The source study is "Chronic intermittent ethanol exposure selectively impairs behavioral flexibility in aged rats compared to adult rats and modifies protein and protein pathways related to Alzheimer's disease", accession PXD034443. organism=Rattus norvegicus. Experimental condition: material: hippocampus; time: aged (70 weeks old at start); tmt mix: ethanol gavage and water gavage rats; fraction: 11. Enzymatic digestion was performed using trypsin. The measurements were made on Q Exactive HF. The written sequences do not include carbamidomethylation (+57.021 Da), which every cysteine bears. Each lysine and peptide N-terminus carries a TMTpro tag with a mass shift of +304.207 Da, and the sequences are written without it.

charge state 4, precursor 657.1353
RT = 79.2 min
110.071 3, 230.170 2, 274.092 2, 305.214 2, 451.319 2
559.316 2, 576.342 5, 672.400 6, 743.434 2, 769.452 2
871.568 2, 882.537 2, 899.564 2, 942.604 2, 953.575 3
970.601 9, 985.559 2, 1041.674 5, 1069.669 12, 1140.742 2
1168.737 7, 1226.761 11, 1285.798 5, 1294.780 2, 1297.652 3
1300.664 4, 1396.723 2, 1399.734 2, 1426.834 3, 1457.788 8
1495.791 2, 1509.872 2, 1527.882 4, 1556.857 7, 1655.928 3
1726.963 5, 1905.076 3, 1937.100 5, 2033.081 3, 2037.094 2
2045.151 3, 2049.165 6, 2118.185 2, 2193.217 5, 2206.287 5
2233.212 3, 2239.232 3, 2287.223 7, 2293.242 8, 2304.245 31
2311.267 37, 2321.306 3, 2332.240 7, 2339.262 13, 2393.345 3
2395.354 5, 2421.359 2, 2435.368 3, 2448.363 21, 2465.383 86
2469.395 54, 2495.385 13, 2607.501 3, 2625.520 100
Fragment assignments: 451.319 [y1+], 985.559 [y6+], 1457.788 [y11+], 1556.857 [y12+], 1655.928 [y13+], 1726.963 [y14+], 1937.100 [y16+], 2206.287 [y18+], 576.342 [b2+], 899.564 [b5+], 970.601 [b6+], 1069.669 [b7+], 1168.737 [b8+], 1426.834 [b11+], 1527.882 [b12+], 1905.076 [b15+], 2118.185 [b17+], 559.316 [b2-NH3+], 672.400 [b3-NH3+], 769.452 [b4-NH3+], 882.537 [b5-NH3+], 953.575 [b6-NH3+], 1294.780 [b10-H2O+], 1509.872 [b12-H2O+], 871.568 [a5+], 942.604 [a6+], 1041.674 [a7+], 1140.742 [a8+], 2625.520 [precursor+], 305.214 [whole tag]
Top candidate: DRLPLAVVGSNTIIEVNGK with a sodium ion in place of a proton (+21.982 Da) (unlocalised) (confidence 90%)